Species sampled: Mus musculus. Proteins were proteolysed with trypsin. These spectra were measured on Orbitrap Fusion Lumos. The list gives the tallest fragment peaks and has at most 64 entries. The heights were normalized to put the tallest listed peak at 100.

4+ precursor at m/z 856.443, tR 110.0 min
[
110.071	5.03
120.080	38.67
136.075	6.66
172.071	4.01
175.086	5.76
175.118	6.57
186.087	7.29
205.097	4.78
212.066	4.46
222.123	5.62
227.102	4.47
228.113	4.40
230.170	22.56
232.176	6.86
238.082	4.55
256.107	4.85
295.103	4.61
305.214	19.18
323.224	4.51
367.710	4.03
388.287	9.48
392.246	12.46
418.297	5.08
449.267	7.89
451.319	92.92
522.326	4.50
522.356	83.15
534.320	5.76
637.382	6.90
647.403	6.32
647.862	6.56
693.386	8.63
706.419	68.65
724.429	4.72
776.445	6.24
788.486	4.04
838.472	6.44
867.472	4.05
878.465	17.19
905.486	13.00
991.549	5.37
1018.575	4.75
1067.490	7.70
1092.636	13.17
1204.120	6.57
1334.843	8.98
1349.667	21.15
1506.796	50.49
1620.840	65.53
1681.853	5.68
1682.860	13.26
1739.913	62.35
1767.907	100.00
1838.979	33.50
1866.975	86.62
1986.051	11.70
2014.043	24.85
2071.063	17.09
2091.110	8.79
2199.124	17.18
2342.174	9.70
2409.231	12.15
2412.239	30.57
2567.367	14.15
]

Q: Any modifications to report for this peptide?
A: Yes, this peptide has a TMTpro tag on the N-terminus, oxidation on W24 and a TMTpro tag on K26.

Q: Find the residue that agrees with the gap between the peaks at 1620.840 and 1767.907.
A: The spacing comes out at 147.067. That corresponds to phenylalanine (F), residue mass 147.068.

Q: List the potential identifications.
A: [TMTpro]-SGPFGQIFRPDNFVFGQSGAGNNW[Oxidation]AK[TMTpro] (fairly high)

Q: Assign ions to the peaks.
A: 451.32 (y1), 522.36 (y2), 724.43 (y3), 838.47 (y4), 392.25 (b1), 449.27 (b2), 693.39 (b4), 878.47 (b6), 991.55 (b7), 647.86 (b9++), 1506.80 (b11), 1620.84 (b12), 1767.91 (b13), 1866.98 (b14), 2014.04 (b15), 2071.06 (b16), 2199.12 (b17), 706.42 (y3-H2O), 1739.91 (a13), 1838.98 (a14), 1986.05 (a15), 172.07 (int GN), 186.09 (int GQ), 205.10 (int FG), 120.08 (imm F), 305.21 (tag ion)